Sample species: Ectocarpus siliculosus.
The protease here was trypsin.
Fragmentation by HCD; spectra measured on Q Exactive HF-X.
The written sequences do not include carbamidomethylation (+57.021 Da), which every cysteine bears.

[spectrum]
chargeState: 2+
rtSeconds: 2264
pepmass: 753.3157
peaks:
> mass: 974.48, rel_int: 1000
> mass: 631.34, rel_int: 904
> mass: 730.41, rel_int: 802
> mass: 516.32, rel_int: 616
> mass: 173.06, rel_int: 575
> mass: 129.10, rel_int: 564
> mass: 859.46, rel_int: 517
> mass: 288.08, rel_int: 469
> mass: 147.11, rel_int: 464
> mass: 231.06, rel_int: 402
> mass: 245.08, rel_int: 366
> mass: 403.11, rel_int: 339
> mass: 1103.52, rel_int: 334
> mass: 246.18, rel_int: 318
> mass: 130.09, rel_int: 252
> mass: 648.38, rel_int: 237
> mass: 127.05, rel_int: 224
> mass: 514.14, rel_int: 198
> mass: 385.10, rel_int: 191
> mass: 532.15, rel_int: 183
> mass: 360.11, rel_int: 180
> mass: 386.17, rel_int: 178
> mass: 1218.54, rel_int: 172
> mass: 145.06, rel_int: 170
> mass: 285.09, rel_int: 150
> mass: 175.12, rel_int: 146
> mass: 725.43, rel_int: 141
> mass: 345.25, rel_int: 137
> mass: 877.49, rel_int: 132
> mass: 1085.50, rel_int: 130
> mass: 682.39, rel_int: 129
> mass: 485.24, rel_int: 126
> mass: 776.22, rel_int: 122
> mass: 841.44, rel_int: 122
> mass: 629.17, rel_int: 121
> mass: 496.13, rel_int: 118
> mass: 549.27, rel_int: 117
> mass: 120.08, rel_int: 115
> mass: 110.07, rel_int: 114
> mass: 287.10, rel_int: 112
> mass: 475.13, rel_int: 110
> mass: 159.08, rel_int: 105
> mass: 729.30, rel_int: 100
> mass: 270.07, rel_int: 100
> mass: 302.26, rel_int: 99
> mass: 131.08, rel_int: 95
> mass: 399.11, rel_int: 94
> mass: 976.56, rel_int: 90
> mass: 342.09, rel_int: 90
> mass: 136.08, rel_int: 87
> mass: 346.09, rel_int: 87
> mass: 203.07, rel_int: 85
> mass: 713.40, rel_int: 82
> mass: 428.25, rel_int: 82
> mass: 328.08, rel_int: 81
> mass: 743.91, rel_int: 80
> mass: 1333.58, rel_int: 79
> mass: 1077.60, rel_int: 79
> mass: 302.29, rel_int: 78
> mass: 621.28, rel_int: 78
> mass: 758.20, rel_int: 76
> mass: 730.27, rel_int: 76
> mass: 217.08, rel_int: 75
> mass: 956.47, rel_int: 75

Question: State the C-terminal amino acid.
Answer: K (lysine).

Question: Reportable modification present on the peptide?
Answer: No modifications to list.

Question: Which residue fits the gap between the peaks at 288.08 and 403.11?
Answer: With a residue mass of 115.03, aspartate (D) matches the gap of 115.03.

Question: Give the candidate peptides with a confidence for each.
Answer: GDDDEDEVDGNVVK
Certainty: confident, 99%

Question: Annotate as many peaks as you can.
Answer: y1-H2O (129.10) | y1-NH3 (130.09) | a2 (145.06) | y1 (147.11) | b2 (173.06) | DD-CO internal (203.07) | DE-CO internal (217.08) | DD internal (231.06) | DE internal (245.08) | y2 (246.18) | b3-H2O (270.07) | DGN internal (287.10) | b3 (288.08) | DDE-H2O internal (342.09) | y3 (345.25) | DDD internal (346.09) | DDE internal (360.11) | b4-H2O (385.10) | VDGN internal (386.17) | b4 (403.11) | DDDE internal (475.13) | b5-H2O (514.14) | y5 (516.32) | b5 (532.15) | b6-H2O (629.17) | y6 (631.34) | y7 (730.41) | b7 (776.22) | y8-H2O (841.44) | y8 (859.46) | y9-H2O (956.47) | y9 (974.48) | y10 (1103.52) | y12 (1333.58)

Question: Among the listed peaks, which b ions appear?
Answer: b2, b3, b4, b5 and b7.

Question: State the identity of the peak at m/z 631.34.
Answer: Ion: y6. m/z: 631.34. Corresponds to the last 6 residues (DGNVVK), charge 1+.

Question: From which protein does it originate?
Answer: Large ribosomal subunit protein uL18 C-terminal eukaryotes domain-containing protein (Esi_0062_0008, D8LR22), residues 139 to 152.

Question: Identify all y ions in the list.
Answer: y1, y2, y3, y5, y6, y7, y8, y9, y10 and y12.